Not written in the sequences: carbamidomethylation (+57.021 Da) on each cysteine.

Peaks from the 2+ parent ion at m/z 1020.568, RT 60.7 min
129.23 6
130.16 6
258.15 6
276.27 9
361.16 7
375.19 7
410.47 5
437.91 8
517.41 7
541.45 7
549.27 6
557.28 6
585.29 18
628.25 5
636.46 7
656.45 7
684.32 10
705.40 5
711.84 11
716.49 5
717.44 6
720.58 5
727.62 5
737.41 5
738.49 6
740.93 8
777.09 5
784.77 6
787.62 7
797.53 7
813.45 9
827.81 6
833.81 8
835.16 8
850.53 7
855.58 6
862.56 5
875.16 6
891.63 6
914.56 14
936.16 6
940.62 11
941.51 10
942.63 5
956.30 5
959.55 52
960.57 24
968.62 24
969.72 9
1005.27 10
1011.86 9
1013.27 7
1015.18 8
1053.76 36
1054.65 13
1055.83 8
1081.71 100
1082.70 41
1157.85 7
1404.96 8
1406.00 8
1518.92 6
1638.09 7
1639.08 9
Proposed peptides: {"FVNRPALGILPPENFVEK": "very high, 99%"}
Molecular formula: C96H150N24O25
Monoisotopic mass: 2039.1204 Da
Explained intensity: 58%
Cleavages seen: 10 of 17
Measured neutral mass: 2039.121 Da
Order not fixed by the main ion series: F1-N3, P5-G8, P12-E13, E17-K18
Annotation: y1-H2O = 129.23, y1-NH3 = 130.16, y2-H2O = 258.15, y2 = 276.27, b3 = 361.16, y3 = 375.19, b4 = 517.41, b10²⁺ = 541.45, y5 = 636.46, b15²⁺ = 833.81, b8 = 855.58, y7 = 862.56, a9 = 940.62, y8 = 959.55, y8 isotope = 960.57, b9 = 968.62, b9 isotope = 969.72, p-H2O²⁺ = 1011.86, a10 = 1053.76, b10 = 1081.71, b10 isotope = 1082.70, b13 = 1404.96, b13 isotope = 1406.00, b14 = 1518.92

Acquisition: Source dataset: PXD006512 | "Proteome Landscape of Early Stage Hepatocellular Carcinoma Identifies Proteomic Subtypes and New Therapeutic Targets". Biological source: Homo sapiens. The digest was prepared with trypsin. Instrument = Orbitrap Fusion; fragmentation = HCD. Fragment tolerance: 0.5 m/z.